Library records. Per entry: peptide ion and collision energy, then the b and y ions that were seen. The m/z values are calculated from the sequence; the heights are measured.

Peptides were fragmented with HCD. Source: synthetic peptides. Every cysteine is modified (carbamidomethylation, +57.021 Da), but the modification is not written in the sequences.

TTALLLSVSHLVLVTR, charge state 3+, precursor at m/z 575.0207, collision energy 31
175.12(13%) <y1>
203.10(36%) <b2>
274.14(22%) <b3>
276.17(8%) <y2>
375.24(11%) <y3>
387.22(14%) <b4>
419.27(22%) <y7^2>
462.78(32%) <y8^2>
488.32(25%) <y4>
500.31(8%) <b5>
512.32(20%) <y9^2>
555.84(96%) <y10^2>
587.39(37%) <y5>
612.38(93%) <y11^2>
668.92(100%) <y12^2>
700.47(42%) <y6>
725.46(41%) <y13^2>
760.98(67%) <y14^2>
837.53(34%) <y7>
924.56(87%) <y8>
1023.63(32%) <y9>
1110.66(47%) <y10>
1223.75(20%) <y11>

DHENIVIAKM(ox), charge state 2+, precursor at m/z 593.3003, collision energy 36
166.05(39%) <y1>
253.09(100%) <b2>
294.15(44%) <y2>
354.67(2%) <b6^2>
365.19(35%) <y3>
382.14(34%) <b3>
478.27(12%) <y4>
496.18(33%) <b4>
535.79(5%) <y9^2>
577.34(8%) <y5>
609.26(39%) <b5>
690.42(1%) <y6>
708.33(29%) <b6>
821.42(9%) <b7>
892.45(6%) <b8>
933.51(4%) <y8>

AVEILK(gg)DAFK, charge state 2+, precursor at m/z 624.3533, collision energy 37
147.11(26%) <y1>
171.11(100%) <b2>
294.18(19%) <y2>
300.16(64%) <b3>
365.22(29%) <y3>
413.24(8%) <b4>
480.25(59%) <y4>
722.38(71%) <y5>
835.47(88%) <y6>
948.55(47%) <y7>
1077.59(57%) <y8>

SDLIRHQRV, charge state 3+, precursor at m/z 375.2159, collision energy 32
118.09(4%) <y1>
203.07(19%) <b2>
270.16(7%) <y4^2>
274.19(7%) <y2>
348.21(18%) <y5^2>
402.25(18%) <y3>
404.75(58%) <y6^2>
461.29(100%) <y7^2>
518.80(72%) <y8^2>
539.30(36%) <y4>

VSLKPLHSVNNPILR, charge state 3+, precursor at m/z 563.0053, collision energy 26
175.12(21%) <y1>
187.11(32%) <b2>
249.67(11%) <y4^2>
388.24(46%) <b7^2>
431.76(68%) <b8^2>
456.77(7%) <y8^2>
481.30(23%) <b9^2>
498.34(67%) <y4>
525.30(26%) <y9^2>
538.32(32%) <b10^2>
595.34(41%) <b11^2>
612.38(29%) <y5>
630.36(100%) <y11^2>
638.42(12%) <b6>
694.41(60%) <y12^2>
726.43(99%) <y6>
750.95(49%) <y13^2>
775.48(20%) <b7>
794.47(75%) <y14^2>
825.49(33%) <y7>
912.53(60%) <y8>
1259.72(6%) <y11>

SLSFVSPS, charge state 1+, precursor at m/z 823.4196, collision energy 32
201.12(46%) <b2>
203.10(100%) <y2>
288.16(55%) <b3>
290.13(65%) <y3>
435.22(32%) <b4>
534.29(16%) <b5>

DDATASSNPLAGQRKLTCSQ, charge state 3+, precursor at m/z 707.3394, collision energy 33
147.08(29%) <y1>
231.06(100%) <b2>
234.11(12%) <y2>
302.10(40%) <b3>
394.14(10%) <y3>
403.15(18%) <b4>
474.18(2%) <b5>
495.19(7%) <y4>
539.28(2%) <y9^2>
574.80(6%) <y10^2>
608.27(2%) <y5>
631.34(2%) <y11^2>
679.86(55%) <y12^2>
736.37(4%) <y6>
736.89(15%) <y13^2>
780.40(22%) <y14^2>
823.92(58%) <y15^2>
859.44(49%) <y16^2>
892.47(5%) <y7>
909.96(23%) <y17^2>
945.48(6%) <y18^2>
1020.53(2%) <y8>
1077.55(17%) <y9>
1148.58(15%) <y10>
1261.67(3%) <y11>
1358.72(8%) <y12>

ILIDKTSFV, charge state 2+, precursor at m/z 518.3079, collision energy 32
118.09(7%) <y1>
227.18(52%) <b2>
265.15(8%) <y2>
405.22(3%) <y7^2>
453.23(4%) <y4>
581.33(17%) <y5>
684.43(1%) <b6>
696.36(46%) <y6>
771.46(2%) <b7>
809.44(100%) <y7>
918.53(2%) <b8>
922.52(26%) <y8>

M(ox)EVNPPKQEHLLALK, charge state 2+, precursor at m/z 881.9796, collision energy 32
147.11(17%) <y1>
260.20(17%) <y2>
277.09(66%) <b2>
331.23(29%) <y3>
376.15(78%) <b3>
444.32(14%) <y4>
490.20(31%) <b4>
557.40(9%) <y5>
588.86(12%) <y10^2>
603.78(25%) <b10^2>
637.39(99%) <y11^2>
660.32(23%) <b11^2>
716.87(14%) <b12^2>
743.94(13%) <y13^2>
752.38(24%) <b13^2>
823.50(8%) <y7>
951.56(7%) <y8>
1079.66(8%) <y9>
1176.71(31%) <y10>
1273.76(100%) <y11>
1387.81(28%) <y12>

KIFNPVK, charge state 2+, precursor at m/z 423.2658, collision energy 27
147.11(47%) <y1>
242.19(6%) <b2>
246.18(3%) <y2>
300.68(3%) <b5^2>
343.23(35%) <y3>
389.25(2%) <b3>
457.28(13%) <y4>
503.30(37%) <b4>
600.35(9%) <b5>
604.35(100%) <y5>
699.42(23%) <b6>
717.43(83%) <y6>

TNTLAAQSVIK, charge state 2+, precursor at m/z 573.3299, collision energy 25
147.11(9%) <y1>
216.10(52%) <b2>
260.20(5%) <y2>
317.15(35%) <b3>
359.27(1%) <y3>
415.26(2%) <y8^2>
430.23(7%) <b4>
446.30(6%) <y4>
501.27(6%) <b5>
572.30(1%) <b6>
574.36(11%) <y5>
645.39(43%) <y6>
716.43(100%) <y7>
829.51(40%) <y8>
930.56(59%) <y9>
1044.60(1%) <y10>

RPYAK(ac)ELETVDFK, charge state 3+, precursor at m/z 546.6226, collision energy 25
147.11(11%) <y1>
254.16(14%) <b2>
294.18(27%) <y2>
329.69(46%) <b5^2>
394.21(55%) <b6^2>
409.21(16%) <y3>
417.22(17%) <b3>
426.23(13%) <y7^2>
450.75(40%) <b7^2>
488.26(17%) <b4>
508.28(18%) <y4>
515.27(19%) <b8^2>
565.80(10%) <b9^2>
575.80(4%) <y9^2>
609.32(63%) <y5>
615.33(3%) <b10^2>
658.37(35%) <b5>
738.37(92%) <y6>
787.41(100%) <b6>
851.45(46%) <y7>
900.49(22%) <b7>
980.49(27%) <y8>